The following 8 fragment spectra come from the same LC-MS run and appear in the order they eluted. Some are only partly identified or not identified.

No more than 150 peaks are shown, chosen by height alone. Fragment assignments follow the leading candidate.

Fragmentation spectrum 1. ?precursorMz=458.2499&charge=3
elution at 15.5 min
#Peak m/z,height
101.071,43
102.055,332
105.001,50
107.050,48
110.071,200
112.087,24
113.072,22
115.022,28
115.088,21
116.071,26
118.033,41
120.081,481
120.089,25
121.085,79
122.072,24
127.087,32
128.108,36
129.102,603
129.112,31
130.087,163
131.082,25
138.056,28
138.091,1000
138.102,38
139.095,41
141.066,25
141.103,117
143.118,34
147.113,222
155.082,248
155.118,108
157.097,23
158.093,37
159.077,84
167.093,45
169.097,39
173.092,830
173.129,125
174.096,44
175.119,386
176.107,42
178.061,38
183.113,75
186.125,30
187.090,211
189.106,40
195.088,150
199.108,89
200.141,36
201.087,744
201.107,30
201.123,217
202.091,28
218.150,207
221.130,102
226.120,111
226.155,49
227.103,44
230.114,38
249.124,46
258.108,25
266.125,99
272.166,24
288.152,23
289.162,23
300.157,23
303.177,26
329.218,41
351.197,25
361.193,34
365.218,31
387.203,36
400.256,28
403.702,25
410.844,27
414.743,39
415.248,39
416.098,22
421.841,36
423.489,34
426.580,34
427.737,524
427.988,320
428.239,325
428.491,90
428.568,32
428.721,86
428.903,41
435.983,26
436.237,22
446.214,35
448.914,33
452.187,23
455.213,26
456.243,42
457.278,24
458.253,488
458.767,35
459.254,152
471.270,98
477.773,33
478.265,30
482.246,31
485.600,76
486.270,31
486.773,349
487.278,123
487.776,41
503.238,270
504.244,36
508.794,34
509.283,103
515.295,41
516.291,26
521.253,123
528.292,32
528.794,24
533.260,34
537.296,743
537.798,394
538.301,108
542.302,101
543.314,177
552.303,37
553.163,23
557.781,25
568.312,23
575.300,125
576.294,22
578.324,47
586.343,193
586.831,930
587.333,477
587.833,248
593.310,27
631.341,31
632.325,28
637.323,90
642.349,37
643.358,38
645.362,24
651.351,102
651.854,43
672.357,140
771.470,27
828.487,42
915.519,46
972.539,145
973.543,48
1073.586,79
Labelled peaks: 175.119 y(1) +R, 586.343 y(4) +KPW, 771.470 y(5) +K[Carbamidomethyl], 828.487 y(6) +G, 414.743 y(6)^2+, 915.519 y(7) +S, 972.539 y(8) +G, 486.773 y(8)^2+, 1073.586 y(9) +T, 537.296 y(9)^2+, 586.831 y(10)^2+ +V, 651.351 y(11)^2+ +E, 201.087 b(2) +AE, 300.157 b(3) +V, 158.093 y(1)-NH3, 477.773 y(8)-H2O^2+, 478.265 y(8)-NH3^2+, 528.292 y(9)-H2O^2+, 642.349 y(11)-H2O^2+, 173.092 a(2), 102.055 immonium E, 112.087 immonium R-NH3, 129.112 immonium R, 174.096 a(2) 13C, 202.091 b(2) 13C, 415.248 y(6)^2+ 13C, 487.278 y(8)^2+ 13C, 487.776 y(8)^2+ 13C2, 528.794 y(9)-H2O^2+ 13C, 537.798 y(9)^2+ 13C, 538.301 y(9)^2+ 13C2, 587.333 y(10)^2+ 13C, 587.833 y(10)^2+ 13C2, 651.854 y(11)^2+ 13C, 973.543 y(8) 13C
Likeliest peptide: AEVTGSGK[Carbamidomethyl]KPWR, 70% or anything else, 30%

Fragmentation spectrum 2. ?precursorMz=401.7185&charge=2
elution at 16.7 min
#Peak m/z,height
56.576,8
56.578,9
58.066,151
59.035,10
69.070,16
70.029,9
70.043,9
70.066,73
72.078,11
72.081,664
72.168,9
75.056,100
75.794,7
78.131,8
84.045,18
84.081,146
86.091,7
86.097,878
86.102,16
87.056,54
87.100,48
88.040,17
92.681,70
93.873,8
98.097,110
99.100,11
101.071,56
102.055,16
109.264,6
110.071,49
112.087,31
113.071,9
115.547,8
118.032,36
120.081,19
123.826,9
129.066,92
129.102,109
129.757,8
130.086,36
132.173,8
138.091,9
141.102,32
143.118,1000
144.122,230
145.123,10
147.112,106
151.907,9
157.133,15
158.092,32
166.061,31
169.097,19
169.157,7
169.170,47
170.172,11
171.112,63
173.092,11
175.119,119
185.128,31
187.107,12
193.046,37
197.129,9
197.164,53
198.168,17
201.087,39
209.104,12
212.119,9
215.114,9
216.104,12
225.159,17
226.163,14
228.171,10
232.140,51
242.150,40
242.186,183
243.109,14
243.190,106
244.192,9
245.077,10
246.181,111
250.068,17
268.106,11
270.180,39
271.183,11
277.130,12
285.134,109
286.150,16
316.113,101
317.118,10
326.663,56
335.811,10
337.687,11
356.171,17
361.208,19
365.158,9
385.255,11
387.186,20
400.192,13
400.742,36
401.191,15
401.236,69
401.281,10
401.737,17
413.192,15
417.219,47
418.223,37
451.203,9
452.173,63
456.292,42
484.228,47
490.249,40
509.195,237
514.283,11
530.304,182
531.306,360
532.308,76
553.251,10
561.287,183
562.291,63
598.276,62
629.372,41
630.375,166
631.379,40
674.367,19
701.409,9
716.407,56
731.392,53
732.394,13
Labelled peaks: 147.112 y(1) +K, 246.181 y(2) +V, 361.208 y(3) +D, 490.249 y(4) +E, 561.287 y(5) +A, 674.367 y(6) +I, 337.687 y(6)^2+, 731.392 y(7) +G, 129.066 b(2) +AG, 242.150 b(3) +I, 129.102 y(1)-H2O, 130.086 y(1)-NH3, 228.171 y(2)-H2O, 101.071 a(2), 316.113 internal-AED, 72.081 immonium V, 84.045 immonium E-H2O, 84.081 immonium K-NH3, 86.097 immonium L/I, 88.040 immonium D, 102.055 immonium E, 87.100 immonium L/I 13C, 317.118 internal-AED 13C, 562.291 y(5) 13C, 732.394 y(7) 13C
Likeliest peptide: AGIAEDVK, 95%
Share of listed intensity explained: 36%

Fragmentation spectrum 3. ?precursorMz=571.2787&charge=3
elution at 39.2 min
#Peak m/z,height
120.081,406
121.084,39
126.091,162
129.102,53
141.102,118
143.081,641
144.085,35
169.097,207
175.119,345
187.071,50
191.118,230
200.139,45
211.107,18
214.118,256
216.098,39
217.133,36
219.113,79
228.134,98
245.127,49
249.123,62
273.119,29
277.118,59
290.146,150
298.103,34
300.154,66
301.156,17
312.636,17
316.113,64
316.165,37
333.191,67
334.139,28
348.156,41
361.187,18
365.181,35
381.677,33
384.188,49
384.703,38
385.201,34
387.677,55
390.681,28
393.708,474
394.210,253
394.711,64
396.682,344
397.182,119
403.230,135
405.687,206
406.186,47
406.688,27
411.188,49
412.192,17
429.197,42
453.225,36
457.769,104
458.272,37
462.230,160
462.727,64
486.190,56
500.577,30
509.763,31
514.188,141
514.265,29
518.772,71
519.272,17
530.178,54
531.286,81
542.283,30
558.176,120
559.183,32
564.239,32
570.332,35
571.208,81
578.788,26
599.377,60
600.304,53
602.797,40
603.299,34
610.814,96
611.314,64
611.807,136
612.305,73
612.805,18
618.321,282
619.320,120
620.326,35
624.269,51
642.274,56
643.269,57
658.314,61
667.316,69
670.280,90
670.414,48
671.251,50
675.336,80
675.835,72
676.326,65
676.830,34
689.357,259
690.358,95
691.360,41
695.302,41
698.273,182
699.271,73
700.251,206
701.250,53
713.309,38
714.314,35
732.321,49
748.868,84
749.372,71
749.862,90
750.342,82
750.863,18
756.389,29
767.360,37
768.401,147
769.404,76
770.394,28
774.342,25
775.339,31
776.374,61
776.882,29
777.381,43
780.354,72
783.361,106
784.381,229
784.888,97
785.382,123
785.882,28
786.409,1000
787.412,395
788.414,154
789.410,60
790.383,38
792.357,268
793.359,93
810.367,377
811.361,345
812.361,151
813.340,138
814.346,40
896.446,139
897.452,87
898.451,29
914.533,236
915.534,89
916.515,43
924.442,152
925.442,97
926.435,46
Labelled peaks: 175.119 y(1) +R, 290.146 y(2) +D, 403.230 y(3) +I, 531.286 y(4) +Q, 618.321 y(5) +S, 689.357 y(6) +A, 786.409 y(7) +P, 393.708 y(7)^2+, 611.807 y(11)^2+, 676.326 y(12)^2+ +E, 749.862 y(13)^2+ +F, 143.081 b(2) +AA, 214.118 b(3) +A, 361.187 b(4) +F, 700.251 b(7) +EGE[Cation:Al], 813.340 b(8) +L, 273.119 y(2)-NH3, 514.265 y(4)-NH3, 600.304 y(5)-H2O, 768.401 y(7)-H2O, 384.703 y(7)-H2O^2+, 602.797 y(11)-H2O^2+, 667.316 y(12)-H2O^2+, 776.374 y(14)-H2O^2+, 333.191 a(4), 141.102 internal-PA-CO, 169.097 internal-PA, 187.071 internal-EG, 191.118 internal-AF-CO, 216.098 internal-SQ, 219.113 internal-AF, 249.123 internal-FE-CO, 277.118 internal-FE, 334.139 internal-FEG, 348.156 internal-AFE, 384.188 internal-PASQ, 120.081 immonium F, 121.084 immonium F 13C, 144.085 b(2) 13C, 394.210 y(7)^2+ 13C, 394.711 y(7)^2+ 13C2, 603.299 y(11)-H2O^2+ 13C, 612.305 y(11)^2+ 13C, 612.805 y(11)^2+ 13C2, 619.320 y(5) 13C, 620.326 y(5) 13C2, 676.830 y(12)^2+ 13C, 690.358 y(6) 13C, 691.360 y(6) 13C2, 701.250 b(7) 13C, 769.404 y(7)-H2O 13C, 776.882 y(14)-H2O^2+ 13C, 777.381 y(14)-H2O^2+ 13C2, 787.412 y(7) 13C, 788.414 y(7) 13C2, 814.346 b(8) 13C
Likeliest peptide: AAAFEGELIPASQIDR with an aluminium ion in place of three protons (+23.958 Da); the site is not settled, 90%

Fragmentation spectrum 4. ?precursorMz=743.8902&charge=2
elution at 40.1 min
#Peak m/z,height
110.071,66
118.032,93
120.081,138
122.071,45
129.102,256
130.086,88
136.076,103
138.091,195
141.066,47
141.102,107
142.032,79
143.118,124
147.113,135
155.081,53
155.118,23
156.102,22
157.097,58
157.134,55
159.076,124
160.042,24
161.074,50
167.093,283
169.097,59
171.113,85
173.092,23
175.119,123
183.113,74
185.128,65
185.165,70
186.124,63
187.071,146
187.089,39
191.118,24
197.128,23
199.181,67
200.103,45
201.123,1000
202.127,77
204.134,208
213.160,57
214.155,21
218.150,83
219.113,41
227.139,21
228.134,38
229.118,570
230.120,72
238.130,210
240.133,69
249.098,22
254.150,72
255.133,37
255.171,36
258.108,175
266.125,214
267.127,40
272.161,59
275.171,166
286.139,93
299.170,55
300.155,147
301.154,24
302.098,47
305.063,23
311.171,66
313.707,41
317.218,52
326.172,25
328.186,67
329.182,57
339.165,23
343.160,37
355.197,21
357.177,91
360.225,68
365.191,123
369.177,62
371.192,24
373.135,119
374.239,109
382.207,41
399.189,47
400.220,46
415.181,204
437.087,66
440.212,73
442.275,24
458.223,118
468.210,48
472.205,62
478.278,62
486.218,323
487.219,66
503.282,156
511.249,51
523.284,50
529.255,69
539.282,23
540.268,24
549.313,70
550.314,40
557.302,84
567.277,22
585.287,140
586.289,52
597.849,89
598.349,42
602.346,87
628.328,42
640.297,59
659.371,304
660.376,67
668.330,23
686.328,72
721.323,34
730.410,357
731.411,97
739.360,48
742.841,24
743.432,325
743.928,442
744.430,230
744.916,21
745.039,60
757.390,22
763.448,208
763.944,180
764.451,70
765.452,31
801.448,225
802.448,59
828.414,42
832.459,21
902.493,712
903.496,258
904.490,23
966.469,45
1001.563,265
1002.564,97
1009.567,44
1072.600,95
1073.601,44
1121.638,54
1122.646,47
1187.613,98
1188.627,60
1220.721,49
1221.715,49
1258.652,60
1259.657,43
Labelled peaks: 147.113 y(1) +K, 218.150 y(2) +A, 317.218 y(3) +V, 503.282 y(4) +E[Carbamidomethyl], 602.346 y(5) +V, 659.371 y(6) +G, 730.410 y(7) +A, 801.448 y(8) +A, 902.493 y(9) +T, 1001.563 y(10) +V, 1072.600 y(11) +A, 1258.652 y(13) +AD, 229.118 b(2) +DI, 300.155 b(3) +A, 415.181 b(4) +D, 486.218 b(5) +A, 585.287 b(6) +V, 686.328 b(7) +T, 828.414 b(9) +AA, 129.102 y(1)-H2O, 130.086 y(1)-NH3, 468.210 b(5)-H2O, 567.277 b(6)-H2O, 668.330 b(7)-H2O, 739.360 b(8)-H2O, 201.123 a(2), 272.161 a(3), 458.223 a(5), 143.118 internal-AV-CO, 155.081 internal-TA-H2O, 157.097 internal-GV, 157.134 internal-IA-CO, 159.076 internal-AD-CO, 171.113 internal-AV, 173.092 internal-TA, 185.128 internal-IA, 187.071 internal-AD, 200.103 internal-AAG, 228.134 internal-AGV, 258.108 internal-ADA, 286.139 internal-VE[Carbamidomethyl], 299.170 internal-AAGV, 339.165 internal-E[Carbamidomethyl]VA-H2O, 343.160 internal-GVE[Carbamidomethyl], 357.177 internal-E[Carbamidomethyl]VA, 371.192 internal-IADA, 202.127 a(2) 13C, 230.120 b(2) 13C, 487.219 b(5) 13C, 586.289 b(6) 13C, 660.376 y(6) 13C, 731.411 y(7) 13C, 802.448 y(8) 13C, 903.496 y(9) 13C, 1002.564 y(10) 13C, 1073.601 y(11) 13C, 1259.657 y(13) 13C
Likeliest peptide: DIADAVTAAGVE[Carbamidomethyl]VAK, 70% or anything else, 30%

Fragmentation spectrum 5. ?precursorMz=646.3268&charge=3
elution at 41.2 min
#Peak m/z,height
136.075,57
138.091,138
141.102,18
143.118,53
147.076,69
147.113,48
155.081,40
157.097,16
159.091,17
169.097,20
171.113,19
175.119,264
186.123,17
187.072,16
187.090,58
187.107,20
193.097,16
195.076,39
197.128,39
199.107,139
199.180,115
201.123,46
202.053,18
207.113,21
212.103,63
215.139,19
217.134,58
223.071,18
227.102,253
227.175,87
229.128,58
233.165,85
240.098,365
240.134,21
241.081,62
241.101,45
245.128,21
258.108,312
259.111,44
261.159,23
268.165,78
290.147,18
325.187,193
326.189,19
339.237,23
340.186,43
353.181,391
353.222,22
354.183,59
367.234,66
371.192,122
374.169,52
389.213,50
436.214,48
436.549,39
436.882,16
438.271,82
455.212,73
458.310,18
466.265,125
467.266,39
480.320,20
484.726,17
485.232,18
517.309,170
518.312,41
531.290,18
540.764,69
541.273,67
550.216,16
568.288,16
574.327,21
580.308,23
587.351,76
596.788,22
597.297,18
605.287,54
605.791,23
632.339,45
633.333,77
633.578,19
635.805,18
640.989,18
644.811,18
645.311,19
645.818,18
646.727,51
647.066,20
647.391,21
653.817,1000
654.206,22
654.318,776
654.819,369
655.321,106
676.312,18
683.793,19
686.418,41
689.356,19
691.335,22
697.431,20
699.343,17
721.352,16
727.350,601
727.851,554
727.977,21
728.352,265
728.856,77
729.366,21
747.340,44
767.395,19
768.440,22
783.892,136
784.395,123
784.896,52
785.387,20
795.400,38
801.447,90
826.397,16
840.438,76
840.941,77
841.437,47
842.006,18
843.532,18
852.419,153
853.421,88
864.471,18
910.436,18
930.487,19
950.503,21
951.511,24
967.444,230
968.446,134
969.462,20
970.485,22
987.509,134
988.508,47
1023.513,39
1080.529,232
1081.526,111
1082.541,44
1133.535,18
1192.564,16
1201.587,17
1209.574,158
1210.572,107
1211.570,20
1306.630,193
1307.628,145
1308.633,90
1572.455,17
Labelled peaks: 175.119 y(1) +R, 290.147 y(2) +D, 389.213 y(3) +V, 517.309 y(4) +K, 689.356 y(5) +D[Carbamidomethyl], 852.419 y(6) +Y, 967.444 y(7) +D, 1080.529 y(8) +I, 540.764 y(8)^2+, 1209.574 y(9) +E, 605.287 y(9)^2+, 1306.630 y(10) +P, 653.817 y(10)^2+, 727.350 y(11)^2+ +F, 783.892 y(12)^2+ +I, 840.438 y(13)^2+ +I, 258.108 b(2) +EQ, 371.192 b(3) +I, 240.098 b(2)-H2O, 241.081 b(2)-NH3, 353.181 b(3)-H2O, 466.265 b(4)-H2O, 199.107 internal-PE-CO, 199.180 internal-II-CO, 217.134 internal-FP-CO, 227.102 internal-PE, 227.175 internal-II, 233.165 internal-IF-CO, 245.128 internal-FP, 261.159 internal-IF, 340.186 internal-PEI, 374.169 internal-FPE, 455.212 internal-PEID, 136.075 immonium Y, 241.101 b(2)-H2O 13C, 259.111 b(2) 13C, 354.183 b(3)-H2O 13C, 467.266 b(4)-H2O 13C, 518.312 y(4) 13C, 605.791 y(9)^2+ 13C, 654.318 y(10)^2+ 13C, 654.819 y(10)^2+ 13C2, 655.321 y(10)^2+ 13C3, 727.851 y(11)^2+ 13C, 728.352 y(11)^2+ 13C2, 728.856 y(11)^2+ 13C3, 784.395 y(12)^2+ 13C, 784.896 y(12)^2+ 13C2, 840.941 y(13)^2+ 13C, 841.437 y(13)^2+ 13C2, 853.421 y(6) 13C, 968.446 y(7) 13C, 1081.526 y(8) 13C, 1210.572 y(9) 13C, 1211.570 y(9) 13C2, 1307.628 y(10) 13C, 1308.633 y(10) 13C2
Likeliest peptide: EQIIFPEIDYD[Carbamidomethyl]KVDR, 50% or EQIIFPEIDYDK[Carbamidomethyl]VDR, 15% or EQIIFPEID[Carbamidomethyl]YDKVDR, 5% or anything else, 30%
The fragments leave the site open.

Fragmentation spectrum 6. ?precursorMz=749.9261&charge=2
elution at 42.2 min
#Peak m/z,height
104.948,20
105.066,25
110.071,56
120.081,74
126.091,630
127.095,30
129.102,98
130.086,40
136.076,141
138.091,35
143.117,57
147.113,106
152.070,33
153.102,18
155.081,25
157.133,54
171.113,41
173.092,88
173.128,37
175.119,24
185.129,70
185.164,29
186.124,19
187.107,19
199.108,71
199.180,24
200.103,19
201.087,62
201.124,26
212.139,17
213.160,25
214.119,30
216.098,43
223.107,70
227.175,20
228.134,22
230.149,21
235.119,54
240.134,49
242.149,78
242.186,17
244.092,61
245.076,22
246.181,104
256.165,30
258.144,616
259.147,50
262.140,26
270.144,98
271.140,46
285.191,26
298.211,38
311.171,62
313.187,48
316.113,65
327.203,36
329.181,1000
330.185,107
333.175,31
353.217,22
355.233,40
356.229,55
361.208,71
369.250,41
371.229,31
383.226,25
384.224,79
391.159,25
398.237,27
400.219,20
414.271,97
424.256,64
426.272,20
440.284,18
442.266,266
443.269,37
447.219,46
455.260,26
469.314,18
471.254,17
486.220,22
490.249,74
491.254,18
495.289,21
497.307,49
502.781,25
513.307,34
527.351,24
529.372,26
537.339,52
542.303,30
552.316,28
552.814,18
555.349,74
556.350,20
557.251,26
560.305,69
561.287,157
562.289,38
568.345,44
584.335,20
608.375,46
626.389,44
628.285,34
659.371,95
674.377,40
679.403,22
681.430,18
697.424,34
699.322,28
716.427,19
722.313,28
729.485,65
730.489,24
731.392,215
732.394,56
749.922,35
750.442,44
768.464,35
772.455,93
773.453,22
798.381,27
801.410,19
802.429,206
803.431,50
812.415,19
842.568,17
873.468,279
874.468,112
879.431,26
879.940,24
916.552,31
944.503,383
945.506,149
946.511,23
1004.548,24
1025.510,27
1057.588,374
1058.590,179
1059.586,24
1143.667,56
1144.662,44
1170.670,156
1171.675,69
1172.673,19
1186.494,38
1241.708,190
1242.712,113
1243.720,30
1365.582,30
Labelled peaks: 147.113 y(1) +K, 246.181 y(2) +V, 361.208 y(3) +D, 490.249 y(4) +E, 561.287 y(5) +A, 674.377 y(6) +I, 731.392 y(7) +G, 802.429 y(8) +A, 873.468 y(9) +A, 944.503 y(10) +A, 1057.588 y(11) +L, 1170.670 y(12) +I, 1241.708 y(13) +A, 258.144 b(2) +SK[Acetyl], 329.181 b(3) +A, 442.266 b(4) +I, 555.349 b(5) +L, 626.389 b(6) +A, 697.424 b(7) +A, 768.464 b(8) +A, 129.102 y(1)-H2O, 130.086 y(1)-NH3, 240.134 b(2)-H2O, 311.171 b(3)-H2O, 424.256 b(4)-H2O, 537.339 b(5)-H2O, 608.375 b(6)-H2O, 230.149 a(2), 414.271 a(4), 527.351 a(5), 749.922 precursor^2+, 157.133 internal-AI-CO, 171.113 internal-GI, 173.092 internal-AE-CO, 185.129 internal-AI, 199.180 internal-IL-CO, 200.103 internal-AAG, 201.087 internal-AE, 214.119 internal-AAA, 227.175 internal-IL, 242.149 internal-K[Acetyl]A, 245.076 internal-ED, 256.165 internal-LAA, 271.140 internal-AAAG, 298.211 internal-AIL, 313.187 internal-AAGI, 316.113 internal-AED, 327.203 internal-LAAA, 355.233 internal-K[Acetyl]AI, 369.250 internal-AILA, 126.091 immonium K(ac)-NH3, 143.117 immonium K(ac), 127.095 immonium K(ac)-NH3 13C, 259.147 b(2) 13C, 330.185 b(3) 13C, 443.269 b(4) 13C, 491.254 y(4) 13C, 556.350 b(5) 13C, 562.289 y(5) 13C, 732.394 y(7) 13C, 803.431 y(8) 13C, 874.468 y(9) 13C, 945.506 y(10) 13C, 946.511 y(10) 13C2, 1058.590 y(11) 13C, 1059.586 y(11) 13C2, 1171.675 y(12) 13C, 1172.673 y(12) 13C2, 1242.712 y(13) 13C, 1243.720 y(13) 13C2
Likeliest peptide: SK[Acetyl]AILAAAGIAEDVK, 90%
Share of listed intensity explained: 73%

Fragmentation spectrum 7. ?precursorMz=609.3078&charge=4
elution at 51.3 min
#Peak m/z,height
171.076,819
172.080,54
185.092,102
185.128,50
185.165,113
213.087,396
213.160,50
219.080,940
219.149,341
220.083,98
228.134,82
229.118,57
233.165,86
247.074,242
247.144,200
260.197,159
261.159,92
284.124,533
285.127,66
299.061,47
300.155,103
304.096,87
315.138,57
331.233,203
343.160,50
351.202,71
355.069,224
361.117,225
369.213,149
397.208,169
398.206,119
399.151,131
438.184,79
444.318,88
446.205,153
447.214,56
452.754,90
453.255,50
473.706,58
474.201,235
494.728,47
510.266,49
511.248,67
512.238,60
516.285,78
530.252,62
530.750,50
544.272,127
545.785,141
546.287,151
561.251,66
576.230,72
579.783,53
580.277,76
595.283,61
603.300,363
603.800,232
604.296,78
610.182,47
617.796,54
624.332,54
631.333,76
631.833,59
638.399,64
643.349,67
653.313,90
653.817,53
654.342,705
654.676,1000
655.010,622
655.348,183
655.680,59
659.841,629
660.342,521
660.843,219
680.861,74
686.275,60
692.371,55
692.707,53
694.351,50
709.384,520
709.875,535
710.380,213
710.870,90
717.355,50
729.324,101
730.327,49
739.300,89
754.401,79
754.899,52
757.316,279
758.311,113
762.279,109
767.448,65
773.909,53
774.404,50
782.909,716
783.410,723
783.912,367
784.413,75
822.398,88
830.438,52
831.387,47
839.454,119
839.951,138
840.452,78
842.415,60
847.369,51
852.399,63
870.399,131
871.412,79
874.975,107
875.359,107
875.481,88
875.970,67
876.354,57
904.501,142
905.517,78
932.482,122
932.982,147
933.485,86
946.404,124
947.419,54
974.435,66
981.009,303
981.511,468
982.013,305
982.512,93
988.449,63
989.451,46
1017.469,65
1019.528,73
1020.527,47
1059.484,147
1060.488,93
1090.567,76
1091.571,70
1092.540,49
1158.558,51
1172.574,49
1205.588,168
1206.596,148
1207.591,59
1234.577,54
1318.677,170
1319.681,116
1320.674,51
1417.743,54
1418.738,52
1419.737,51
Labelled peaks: 260.197 y(2) +IK, 331.233 y(3) +A, 444.318 y(4) +I, 638.399 y(5) +H[Carbamidomethyl], 904.501 y(7) +HE, 452.754 y(7)^2+, 1019.528 y(8) +D, 510.266 y(8)^2+, 1090.567 y(9) +A, 545.785 y(9)^2+, 1205.588 y(10) +D, 603.300 y(10)^2+, 1318.677 y(11) +I, 659.841 y(11)^2+, 1417.743 y(12) +V, 782.909 y(13)^2+ +F, 839.454 y(14)^2+ +L, 874.975 y(15)^2+ +A, 932.482 y(16)^2+ +D, 981.009 y(17)^2+ +P, 654.342 y(17)^3+, 247.074 b(2) +DM, 304.096 b(3) +G, 361.117 b(4) +G, 474.201 b(5) +L, 686.275 b(7) +PD, 757.316 b(8) +A, 870.399 b(9) +L, 1017.469 b(10) +F, 773.909 y(13)-H2O^2+, 830.438 y(14)-H2O^2+, 852.399 b(9)-H2O, 219.080 a(2), 446.205 a(5), 729.324 a(8), 185.092 internal-PD-CO, 185.128 internal-AL, 185.165 internal-VI-CO, 213.087 internal-PD, 213.160 internal-VI, 219.149 internal-FV-CO, 228.134 internal-GGL, 229.118 internal-ID, 233.165 internal-LF-CO, 247.144 internal-FV, 261.159 internal-LF, 284.124 internal-PDA, 300.155 internal-DAL, 397.208 internal-LPDA, 544.272 internal-PDALF, 643.349 internal-PDALFV, 220.083 a(2) 13C, 285.127 internal-PDA 13C, 453.255 y(7)^2+ 13C, 546.287 y(9)^2+ 13C, 603.800 y(10)^2+ 13C, 604.296 y(10)^2+ 13C2, 654.676 y(17)^3+ 13C, 655.010 y(17)^3+ 13C2, 655.348 y(17)^3+ 13C3, 660.342 y(11)^2+ 13C, 660.843 y(11)^2+ 13C2, 730.327 a(8) 13C, 774.404 y(13)-H2O^2+ 13C, 783.410 y(13)^2+ 13C, 783.912 y(13)^2+ 13C2, 784.413 y(13)^2+ 13C3, 839.951 y(14)^2+ 13C, 840.452 y(14)^2+ 13C2, 875.481 y(15)^2+ 13C, 932.982 y(16)^2+ 13C, 933.485 y(16)^2+ 13C2, 981.511 y(17)^2+ 13C, 982.013 y(17)^2+ 13C2, 982.512 y(17)^2+ 13C3, 1020.527 y(8) 13C, 1091.571 y(9) 13C, 1206.596 y(10) 13C, 1207.591 y(10) 13C2, 1319.681 y(11) 13C, 1320.674 y(11) 13C2, 1418.738 y(12) 13C, 1419.737 y(12) 13C2
Likeliest peptide: DMGGLPDALFVIDADHEH[Carbamidomethyl]IAIK, 70% or anything else, 30%

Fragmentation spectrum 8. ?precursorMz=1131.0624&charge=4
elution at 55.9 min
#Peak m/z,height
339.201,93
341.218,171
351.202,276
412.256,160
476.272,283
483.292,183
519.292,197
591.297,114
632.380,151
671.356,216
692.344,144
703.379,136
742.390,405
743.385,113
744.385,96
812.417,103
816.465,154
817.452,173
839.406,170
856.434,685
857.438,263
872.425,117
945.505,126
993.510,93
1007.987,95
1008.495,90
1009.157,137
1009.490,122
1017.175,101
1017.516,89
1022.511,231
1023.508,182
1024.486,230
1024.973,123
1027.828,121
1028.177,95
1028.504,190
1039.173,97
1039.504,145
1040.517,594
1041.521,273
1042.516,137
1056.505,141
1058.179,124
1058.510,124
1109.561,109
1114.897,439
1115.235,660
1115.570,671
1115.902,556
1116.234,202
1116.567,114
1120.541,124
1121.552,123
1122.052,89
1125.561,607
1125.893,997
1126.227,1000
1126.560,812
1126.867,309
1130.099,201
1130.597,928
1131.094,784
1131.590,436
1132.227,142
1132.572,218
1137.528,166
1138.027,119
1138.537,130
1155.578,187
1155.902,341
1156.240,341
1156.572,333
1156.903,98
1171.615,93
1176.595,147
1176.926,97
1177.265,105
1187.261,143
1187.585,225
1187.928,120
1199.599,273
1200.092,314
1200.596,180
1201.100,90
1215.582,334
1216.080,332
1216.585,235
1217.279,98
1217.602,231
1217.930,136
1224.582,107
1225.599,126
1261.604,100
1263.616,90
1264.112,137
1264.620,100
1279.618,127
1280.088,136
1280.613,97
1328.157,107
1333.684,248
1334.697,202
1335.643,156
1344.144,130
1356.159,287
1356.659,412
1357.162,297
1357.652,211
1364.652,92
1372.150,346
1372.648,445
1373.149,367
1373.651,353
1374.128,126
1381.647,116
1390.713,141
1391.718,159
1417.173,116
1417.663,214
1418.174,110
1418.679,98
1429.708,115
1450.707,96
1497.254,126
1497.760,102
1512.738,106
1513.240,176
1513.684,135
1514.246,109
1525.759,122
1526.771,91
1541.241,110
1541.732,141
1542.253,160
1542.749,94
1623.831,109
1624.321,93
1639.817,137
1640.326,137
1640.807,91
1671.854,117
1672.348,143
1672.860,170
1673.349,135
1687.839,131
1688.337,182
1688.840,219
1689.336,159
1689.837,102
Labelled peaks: none made
Likeliest peptide: unassigned

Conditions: Sample conditions: method: data-dependent acquisition. Peptides were generated by digestion with trypsin. The method of fragmentation was HCD.